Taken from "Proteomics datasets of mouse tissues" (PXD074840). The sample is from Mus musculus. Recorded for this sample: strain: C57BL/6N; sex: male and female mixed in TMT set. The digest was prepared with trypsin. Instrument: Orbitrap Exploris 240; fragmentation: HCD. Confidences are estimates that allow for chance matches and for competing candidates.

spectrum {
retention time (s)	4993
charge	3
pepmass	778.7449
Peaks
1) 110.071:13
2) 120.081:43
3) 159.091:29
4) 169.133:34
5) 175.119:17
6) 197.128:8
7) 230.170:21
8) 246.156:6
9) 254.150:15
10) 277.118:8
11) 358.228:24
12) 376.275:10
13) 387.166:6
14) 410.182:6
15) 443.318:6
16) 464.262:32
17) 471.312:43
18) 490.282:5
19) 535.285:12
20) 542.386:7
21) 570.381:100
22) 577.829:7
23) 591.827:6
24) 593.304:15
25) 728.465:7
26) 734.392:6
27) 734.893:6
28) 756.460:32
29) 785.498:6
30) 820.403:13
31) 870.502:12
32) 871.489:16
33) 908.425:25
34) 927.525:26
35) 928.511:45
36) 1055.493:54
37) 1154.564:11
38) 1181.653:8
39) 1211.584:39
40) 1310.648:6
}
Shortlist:
1. [+229.1629]-QIVWNGPVGVFEWEAFAR (almost certain)
Modified residues: a TMT 6/10/11-plex tag on the N-terminus
Molecular formula: C109[13C]4H161N26[15N]O27
Theoretical neutral mass: 2333.2160 Da
Explained intensity: 80%
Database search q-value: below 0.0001
Source protein: Phosphoglycerate kinase 1 (Pgk1, P09411)
Taxon: Mus musculus
Neutral mass: 2333.213 Da
Peaks accounted for: {"y1": 175.119, "y2": 246.156, "y4": 464.262, "y5": 593.304, "y7": 908.425, "y8": 1055.493, "y9": 1154.564, "y10": 1211.584, "y11": 1310.648, "b1": 358.228, "b2": 471.312, "b3": 570.381, "b4": 756.460, "b5": 870.502, "b6": 927.525, "a2": 443.318, "a3": 542.386, "a4": 728.465, "internal PV-CO": 169.133, "internal PV": 197.128, "internal GPV": 254.150, "internal FE": 277.118, "internal WEA": 387.166, "imm. F": 120.081, "imm. W": 159.091, "cleaved tag": 230.170}